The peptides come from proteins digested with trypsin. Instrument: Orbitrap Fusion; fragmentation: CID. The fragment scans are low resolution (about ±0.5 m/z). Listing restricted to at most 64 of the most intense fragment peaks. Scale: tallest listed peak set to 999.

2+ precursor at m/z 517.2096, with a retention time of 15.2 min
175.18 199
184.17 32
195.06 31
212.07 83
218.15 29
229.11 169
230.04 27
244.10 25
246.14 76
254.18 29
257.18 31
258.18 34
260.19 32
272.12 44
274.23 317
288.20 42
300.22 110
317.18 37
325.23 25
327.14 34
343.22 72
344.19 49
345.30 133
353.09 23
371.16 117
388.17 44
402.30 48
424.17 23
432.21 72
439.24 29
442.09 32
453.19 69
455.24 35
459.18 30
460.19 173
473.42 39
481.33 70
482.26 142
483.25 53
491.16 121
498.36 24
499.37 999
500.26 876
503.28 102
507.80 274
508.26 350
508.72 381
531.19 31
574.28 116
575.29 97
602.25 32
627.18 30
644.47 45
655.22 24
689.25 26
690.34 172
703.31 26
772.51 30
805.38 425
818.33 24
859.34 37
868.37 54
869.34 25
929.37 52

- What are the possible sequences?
  NNDDDDGLR
Estimated probability: 99%

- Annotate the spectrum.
  175.18,y1
288.20,y2
345.30,y3
575.29,y5
690.34,y6
805.38,y7
229.11,b2
344.19,b3
459.18,b4
574.28,b5
689.25,b6
859.34,b8
212.07,b2-NH3
327.14,b3-NH3
460.19,y4 or y8++
508.26,precursor-H2O++

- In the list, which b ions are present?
  b2, b3, b4, b5, b6 and b8.

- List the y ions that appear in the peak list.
  y1, y2, y3, y5, y6 and y7.